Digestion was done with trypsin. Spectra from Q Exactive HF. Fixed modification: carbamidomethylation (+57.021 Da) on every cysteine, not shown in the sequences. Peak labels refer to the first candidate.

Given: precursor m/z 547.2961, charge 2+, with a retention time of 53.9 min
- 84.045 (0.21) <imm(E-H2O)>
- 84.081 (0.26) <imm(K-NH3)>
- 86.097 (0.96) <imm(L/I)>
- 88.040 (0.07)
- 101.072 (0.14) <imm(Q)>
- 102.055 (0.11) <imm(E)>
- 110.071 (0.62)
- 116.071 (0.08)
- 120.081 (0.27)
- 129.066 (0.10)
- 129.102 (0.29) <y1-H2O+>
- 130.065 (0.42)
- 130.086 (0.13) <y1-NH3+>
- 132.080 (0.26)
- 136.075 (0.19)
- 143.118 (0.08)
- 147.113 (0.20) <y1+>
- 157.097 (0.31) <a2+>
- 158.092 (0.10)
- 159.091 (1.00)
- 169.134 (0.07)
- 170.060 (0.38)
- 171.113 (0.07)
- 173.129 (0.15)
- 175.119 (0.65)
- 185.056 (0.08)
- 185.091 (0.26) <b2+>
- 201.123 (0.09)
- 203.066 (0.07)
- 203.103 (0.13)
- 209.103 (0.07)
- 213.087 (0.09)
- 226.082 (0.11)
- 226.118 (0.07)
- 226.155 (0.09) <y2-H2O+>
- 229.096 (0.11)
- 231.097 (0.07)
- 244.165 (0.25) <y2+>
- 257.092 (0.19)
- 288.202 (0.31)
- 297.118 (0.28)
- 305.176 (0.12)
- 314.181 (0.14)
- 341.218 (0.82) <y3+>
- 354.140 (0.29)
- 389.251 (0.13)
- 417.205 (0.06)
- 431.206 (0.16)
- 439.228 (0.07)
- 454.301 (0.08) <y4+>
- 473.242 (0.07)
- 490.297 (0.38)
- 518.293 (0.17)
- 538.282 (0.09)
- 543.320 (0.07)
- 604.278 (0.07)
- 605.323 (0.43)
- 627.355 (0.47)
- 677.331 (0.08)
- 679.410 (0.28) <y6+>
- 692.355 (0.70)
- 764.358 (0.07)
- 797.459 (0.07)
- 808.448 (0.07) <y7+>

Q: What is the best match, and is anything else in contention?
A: SPTEPQLPPK
Reliability: 0.99

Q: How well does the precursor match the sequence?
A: The m/z should be 547.2980 in theory, so the error is -3.5 ppm.